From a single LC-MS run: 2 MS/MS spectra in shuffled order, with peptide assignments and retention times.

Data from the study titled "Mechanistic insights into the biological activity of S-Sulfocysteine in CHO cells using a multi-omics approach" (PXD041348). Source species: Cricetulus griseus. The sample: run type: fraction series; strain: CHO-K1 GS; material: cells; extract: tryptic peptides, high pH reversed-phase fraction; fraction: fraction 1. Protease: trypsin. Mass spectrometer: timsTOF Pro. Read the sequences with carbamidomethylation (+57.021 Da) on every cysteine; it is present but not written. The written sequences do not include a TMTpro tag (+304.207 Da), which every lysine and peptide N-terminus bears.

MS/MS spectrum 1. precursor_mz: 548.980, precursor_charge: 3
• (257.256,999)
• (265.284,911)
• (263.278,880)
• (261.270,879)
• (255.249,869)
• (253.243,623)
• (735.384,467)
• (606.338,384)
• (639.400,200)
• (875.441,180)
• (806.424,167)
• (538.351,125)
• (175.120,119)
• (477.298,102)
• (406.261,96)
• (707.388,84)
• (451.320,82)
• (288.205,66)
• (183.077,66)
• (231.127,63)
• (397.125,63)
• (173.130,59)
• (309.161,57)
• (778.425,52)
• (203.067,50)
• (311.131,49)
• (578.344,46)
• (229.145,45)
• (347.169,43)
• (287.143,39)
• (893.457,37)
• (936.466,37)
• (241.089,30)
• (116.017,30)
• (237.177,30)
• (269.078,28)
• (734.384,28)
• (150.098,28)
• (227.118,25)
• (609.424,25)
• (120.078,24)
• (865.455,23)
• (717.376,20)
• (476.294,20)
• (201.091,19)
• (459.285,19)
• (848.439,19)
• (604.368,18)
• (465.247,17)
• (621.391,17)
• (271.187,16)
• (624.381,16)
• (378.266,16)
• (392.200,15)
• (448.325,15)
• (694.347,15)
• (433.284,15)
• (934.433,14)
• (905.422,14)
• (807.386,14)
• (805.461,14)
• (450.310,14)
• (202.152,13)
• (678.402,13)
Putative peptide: TAEEASITSK
ID confidence: 99%
Labelled peaks: [(378.266, "a1"), (406.261, "b1"), (451.320, "y1"), (459.285, "b2-18"), (477.298, "b2"), (538.351, "y2"), (578.344, "a3"), (606.338, "b3"), (621.391, "y3-18"), (639.400, "y3"), (707.388, "a4"), (717.376, "b4-18"), (735.384, "b4"), (778.425, "a5"), (806.424, "b5"), (865.455, "a6"), (875.441, "b6-18"), (893.457, "b6")]
RT: 72.5 min

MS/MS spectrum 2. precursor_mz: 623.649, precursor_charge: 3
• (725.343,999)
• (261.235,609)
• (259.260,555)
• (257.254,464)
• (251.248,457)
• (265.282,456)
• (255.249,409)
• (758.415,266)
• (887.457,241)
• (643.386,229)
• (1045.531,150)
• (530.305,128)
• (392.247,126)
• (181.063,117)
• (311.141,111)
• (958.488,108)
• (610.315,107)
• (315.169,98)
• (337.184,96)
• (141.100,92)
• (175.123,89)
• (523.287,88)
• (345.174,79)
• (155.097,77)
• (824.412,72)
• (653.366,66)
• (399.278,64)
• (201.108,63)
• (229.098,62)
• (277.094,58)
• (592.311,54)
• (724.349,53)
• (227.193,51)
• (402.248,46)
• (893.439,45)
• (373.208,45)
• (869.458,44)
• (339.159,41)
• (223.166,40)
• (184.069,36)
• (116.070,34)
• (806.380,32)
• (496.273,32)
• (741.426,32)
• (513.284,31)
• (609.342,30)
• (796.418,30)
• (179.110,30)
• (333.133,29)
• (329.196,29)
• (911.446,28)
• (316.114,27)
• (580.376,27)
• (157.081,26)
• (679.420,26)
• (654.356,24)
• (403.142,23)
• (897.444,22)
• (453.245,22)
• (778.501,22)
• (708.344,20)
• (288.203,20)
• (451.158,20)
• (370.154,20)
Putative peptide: SMSDVSAEDIQNLR
ID confidence: 99%
Labelled peaks: [(288.203, "y2"), (316.114, "int(AED)"), (392.247, "b1"), (402.248, "y3"), (513.284, "y4-17"), (523.287, "b2"), (530.305, "y4"), (592.311, "b3-18"), (610.315, "b3"), (643.386, "y5"), (725.343, "b4"), (758.415, "y6"), (796.418, "a5"), (824.412, "b5"), (869.458, "y7-18"), (887.457, "y7"), (893.439, "b6-18"), (911.446, "b6"), (958.488, "y8"), (1045.531, "y9")]
RT: 100.0 min